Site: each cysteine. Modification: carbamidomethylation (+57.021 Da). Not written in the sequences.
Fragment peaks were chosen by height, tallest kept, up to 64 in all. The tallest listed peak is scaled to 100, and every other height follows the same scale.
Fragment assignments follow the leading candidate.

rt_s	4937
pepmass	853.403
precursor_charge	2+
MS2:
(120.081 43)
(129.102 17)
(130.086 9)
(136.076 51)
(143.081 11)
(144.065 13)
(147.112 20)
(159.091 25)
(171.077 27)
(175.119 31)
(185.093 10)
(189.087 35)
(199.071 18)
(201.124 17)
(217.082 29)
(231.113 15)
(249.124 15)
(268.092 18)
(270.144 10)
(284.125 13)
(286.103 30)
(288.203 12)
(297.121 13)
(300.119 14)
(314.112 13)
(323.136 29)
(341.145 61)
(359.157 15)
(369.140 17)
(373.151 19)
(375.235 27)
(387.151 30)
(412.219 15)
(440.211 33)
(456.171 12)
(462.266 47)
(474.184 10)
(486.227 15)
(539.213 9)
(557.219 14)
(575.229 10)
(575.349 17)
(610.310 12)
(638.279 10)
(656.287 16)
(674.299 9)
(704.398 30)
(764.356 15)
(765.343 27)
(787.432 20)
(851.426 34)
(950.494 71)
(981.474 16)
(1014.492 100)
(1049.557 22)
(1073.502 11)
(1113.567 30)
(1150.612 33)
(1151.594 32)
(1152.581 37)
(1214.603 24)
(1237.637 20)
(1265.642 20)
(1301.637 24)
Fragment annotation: 136.076 is imm Y, 175.119 is y1, 189.087 is a2, 199.071 is b2-H2O, 217.082 is b2, 286.103 is b3-H2O, 288.203 is y2, 375.235 is y3, 387.151 is b4-H2O, 462.266 is y4, 474.184 is b5-H2O, 539.213 is VYM[Oxidation]E internal, 575.229 is b6-H2O, 575.349 is y5, 674.299 is b7-H2O, 704.398 is y6, 787.432 is y7-CH4SO, 851.426 is y7, 950.494 is y8-CH4SO, 1014.492 is y8, 1049.557 is y9-CH4SO, 1113.567 is y9, 1150.612 is y10-CH4SO, 1214.603 is y10, 1237.637 is y11-CH4SO, 1301.637 is y11
First choice: DTSTSTVYM[Oxidation]ELSSLR (99%)
Mods: oxidation on M9; Explained intensity: 51%; Bonds covered: 12 of 14; Source protein: Immunoglobulin heavy variable 1-46 (IGHV1-46, P01743); Protein's organism: Homo sapiens; Neutral mass: 1704.791 Da

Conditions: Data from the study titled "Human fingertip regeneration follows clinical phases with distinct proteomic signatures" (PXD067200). The material is from Homo sapiens. Wound fluid proteins separated by gel; gel regions excised, reduced, alkylated, in-gel trypsin digested; retention time peptide standards spiked; nano-LC with trap column, 90 min gradient; Q Exactive HF data-dependent acquisition, label-free. Cleavage enzyme: trypsin. Spectrometer: Q Exactive HF.